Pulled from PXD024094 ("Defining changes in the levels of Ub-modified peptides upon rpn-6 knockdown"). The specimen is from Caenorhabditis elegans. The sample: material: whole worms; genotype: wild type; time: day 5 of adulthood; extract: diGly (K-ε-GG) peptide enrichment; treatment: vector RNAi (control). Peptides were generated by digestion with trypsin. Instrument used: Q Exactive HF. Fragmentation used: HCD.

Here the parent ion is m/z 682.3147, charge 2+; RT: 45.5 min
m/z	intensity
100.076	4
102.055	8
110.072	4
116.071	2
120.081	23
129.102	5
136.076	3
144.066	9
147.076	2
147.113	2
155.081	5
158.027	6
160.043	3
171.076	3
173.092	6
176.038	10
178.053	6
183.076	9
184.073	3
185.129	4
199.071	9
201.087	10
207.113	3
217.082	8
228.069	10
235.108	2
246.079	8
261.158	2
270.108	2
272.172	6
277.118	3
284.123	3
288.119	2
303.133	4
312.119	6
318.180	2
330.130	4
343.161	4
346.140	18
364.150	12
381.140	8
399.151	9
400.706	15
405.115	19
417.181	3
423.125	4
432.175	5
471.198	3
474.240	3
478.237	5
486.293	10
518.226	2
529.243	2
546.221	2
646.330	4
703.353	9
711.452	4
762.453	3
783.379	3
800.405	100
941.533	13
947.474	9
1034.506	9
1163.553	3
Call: EAESFPGPNYPR [99%]
Calculated mass: 1362.6204 Da
Error: -4.1 ppm
Matched intensity: 63%
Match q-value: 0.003
Protein match: Glutathione S-transferase omega (C02D5.4, D7SFI3)
Residues: 201-212
Taxon: Caenorhabditis elegans
Observed mass: 1362.615 Da
Peptide ends: one end was not made by the enzyme
Order not fixed by the main ion series: E1-A2, P8-Y10, P11-R12
Ions assigned: y2 = 272.172; y5 = 646.330; y6 = 703.353; y7 = 800.405; y7^2 = 400.706; y8 = 947.474; y8^2 = 474.240; y9 = 1034.506; y10 = 1163.553; b2 = 201.087; b3 = 330.130; y7-17 = 783.379; b2-18 = 183.076; b3-18 = 312.119; b4-18 = 399.151; b5-18 = 546.221; a1 = 102.055; a2 = 173.092; PG internal = 155.081; ES-18 internal = 199.071; SF-28 internal = 207.113; ES internal = 217.082; SF internal = 235.108; AES-18 internal = 270.108; AES internal = 288.119; ESF-18 internal = 346.140; ESF internal = 364.150; PGPNY internal = 529.243; F immonium = 120.081; Y immonium = 136.076